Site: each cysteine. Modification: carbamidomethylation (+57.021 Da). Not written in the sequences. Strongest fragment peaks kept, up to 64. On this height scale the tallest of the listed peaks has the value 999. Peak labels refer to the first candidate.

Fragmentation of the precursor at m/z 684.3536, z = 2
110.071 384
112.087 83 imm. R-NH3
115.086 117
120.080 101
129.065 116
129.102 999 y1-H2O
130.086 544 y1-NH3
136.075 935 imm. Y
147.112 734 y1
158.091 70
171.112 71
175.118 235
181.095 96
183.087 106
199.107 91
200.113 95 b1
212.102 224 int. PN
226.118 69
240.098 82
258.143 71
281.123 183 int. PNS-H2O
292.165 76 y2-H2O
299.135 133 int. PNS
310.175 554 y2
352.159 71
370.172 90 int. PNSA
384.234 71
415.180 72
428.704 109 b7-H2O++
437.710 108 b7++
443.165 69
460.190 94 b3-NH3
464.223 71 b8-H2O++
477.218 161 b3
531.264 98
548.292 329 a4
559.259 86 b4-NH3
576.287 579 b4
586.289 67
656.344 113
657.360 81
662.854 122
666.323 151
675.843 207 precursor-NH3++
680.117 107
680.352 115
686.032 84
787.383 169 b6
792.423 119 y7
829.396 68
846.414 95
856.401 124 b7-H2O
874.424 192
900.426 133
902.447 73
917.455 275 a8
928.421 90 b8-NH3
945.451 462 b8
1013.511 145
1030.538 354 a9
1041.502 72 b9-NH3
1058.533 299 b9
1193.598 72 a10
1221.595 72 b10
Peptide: [Carbamyl]-RYNVPNSAIYK
Certainty: fair
Competing matches: none close
Neutral mass: 1366.693 Da

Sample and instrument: The sample is from Homo sapiens. Sample details: strain: Expi293F; material: purified recombinant PBAF complex bound to acetylated nucleosome; treatment: DSS cross-linking with ADP-BeF3. enzyme=trypsin. The peptide ions were fragmented by HCD; the mass spectrometer was Q Exactive.